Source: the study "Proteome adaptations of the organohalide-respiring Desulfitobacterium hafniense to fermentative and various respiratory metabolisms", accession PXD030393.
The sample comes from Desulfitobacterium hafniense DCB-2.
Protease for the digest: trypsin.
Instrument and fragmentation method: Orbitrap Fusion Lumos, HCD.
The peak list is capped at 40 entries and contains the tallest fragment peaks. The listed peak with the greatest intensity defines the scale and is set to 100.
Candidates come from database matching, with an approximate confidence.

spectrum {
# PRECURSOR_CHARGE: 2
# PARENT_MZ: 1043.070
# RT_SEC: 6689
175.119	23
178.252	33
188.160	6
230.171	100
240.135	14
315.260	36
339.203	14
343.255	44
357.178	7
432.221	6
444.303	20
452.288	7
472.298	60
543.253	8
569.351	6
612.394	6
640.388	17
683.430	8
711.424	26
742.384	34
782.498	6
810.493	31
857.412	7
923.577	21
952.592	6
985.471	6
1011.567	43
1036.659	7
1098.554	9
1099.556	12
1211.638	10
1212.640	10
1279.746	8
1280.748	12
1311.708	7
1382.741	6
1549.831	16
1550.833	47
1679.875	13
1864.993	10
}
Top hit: [+229.1629]-IEPAAVIIQDVM[+15.9949]QGAER [0.99]
Elemental formula: C87[13C]4H154N23[15N]O29S | Explained intensity: 78% | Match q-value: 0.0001 | Protein's organism: Desulfitobacterium hafniense | Neutral mass: 2084.125 Da | Residues the ladder does not order: Q9-D10, V11-Q13, G14-E16
Fragment annotation: 230.171 intact tag, 472.298 b2, 343.255 b1, 315.260 a1, 742.384 y7-CH4SO, 810.493 b6, 711.424 b5, 175.119 y1, 923.577 b7, 444.303 a2, 640.388 b4, 1549.831 y15-CH4SO, 339.203 int(PAAV), 240.135 int(PAA), 1280.748 b10 isotope, 1099.556 y10-CH4SO isotope, 1212.640 y11-CH4SO isotope, 1211.638 y11-CH4SO, 1098.554 y10-CH4SO, 1279.746 b10, 543.253 y5-NH3, 683.430 a5, 1036.659 b8, 452.288 int(PAAVI), 357.178 int(IQD), 857.412 y8-CH4SO, 569.351 b3, 985.471 y9-CH4SO, 432.221 y4, 782.498 a6, 612.394 a4